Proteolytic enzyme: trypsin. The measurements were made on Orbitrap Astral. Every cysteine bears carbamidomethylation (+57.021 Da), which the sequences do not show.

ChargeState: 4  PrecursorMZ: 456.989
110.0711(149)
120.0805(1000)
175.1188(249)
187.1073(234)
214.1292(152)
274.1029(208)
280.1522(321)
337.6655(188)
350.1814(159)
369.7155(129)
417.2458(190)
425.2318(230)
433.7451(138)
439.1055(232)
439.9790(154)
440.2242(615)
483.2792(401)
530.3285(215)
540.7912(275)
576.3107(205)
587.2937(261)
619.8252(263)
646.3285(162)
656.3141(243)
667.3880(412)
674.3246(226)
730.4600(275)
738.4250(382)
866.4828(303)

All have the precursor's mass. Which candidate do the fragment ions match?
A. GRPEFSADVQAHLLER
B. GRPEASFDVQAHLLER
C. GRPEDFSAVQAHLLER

GRPEFSADVQAHLLER, candidate A.

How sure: 99%
Interpreted peaks:
  175.1188 y1+
  417.2458 y3+
  530.3285 y4+
  667.3880 y5+
  738.4250 y6+
  369.7155 y6++
  866.4828 y7+
  433.7451 y7++
  483.2792 y8++
  540.7912 y9++
  576.3107 y10++
  619.8252 y11++
  214.1292 b2+
  440.2242 b4+
  587.2937 b5+
  674.3246 b6+
  337.6655 b6++
  425.2318 y7-NH3++
  656.3141 b6-H2O+
  646.3285 a6+
  274.1029 internal SAD
  110.0711 immonium H
  120.0805 immonium F